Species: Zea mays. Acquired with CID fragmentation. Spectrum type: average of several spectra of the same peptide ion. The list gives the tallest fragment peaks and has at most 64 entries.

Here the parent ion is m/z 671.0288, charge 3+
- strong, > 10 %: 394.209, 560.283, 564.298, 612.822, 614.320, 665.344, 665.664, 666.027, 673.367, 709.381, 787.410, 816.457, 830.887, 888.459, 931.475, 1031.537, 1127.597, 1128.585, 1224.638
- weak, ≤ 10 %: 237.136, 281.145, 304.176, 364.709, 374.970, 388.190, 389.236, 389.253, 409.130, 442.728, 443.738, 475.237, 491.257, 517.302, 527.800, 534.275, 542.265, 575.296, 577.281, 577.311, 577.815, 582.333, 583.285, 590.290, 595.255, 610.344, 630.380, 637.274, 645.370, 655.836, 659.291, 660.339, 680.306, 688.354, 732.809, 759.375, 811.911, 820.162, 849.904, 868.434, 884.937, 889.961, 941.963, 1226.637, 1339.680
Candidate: HVVSHLNPPVDDALQTIR
Est. probability: 0.99
PTMs: none
Calculated monoisotopic mass: 2010.0647 Da
Matched intensity: 62%
Interpreted peaks: 612.822: y(11) 2+; 787.410: b(7); 394.209: b(7) 2+; 665.344: prec-NH3 3+; 1224.638: y(11); 1127.597: y(10); 673.367: b(6); 564.298: y(10) 2+; 931.475: y(8); 560.283: b(5); 816.457: y(7); 1128.585: y(10) isotope; 595.255: int PPVDDA; 389.253: y(3); 645.370: a(6); 630.380: y(5); 491.257: b(9) 2+; 442.728: b(8) 2+; 237.136: b(2); 542.265: b(5)-H2O; 655.836: b(12) 2+; 811.911: b(15) 2+; 517.302: y(4)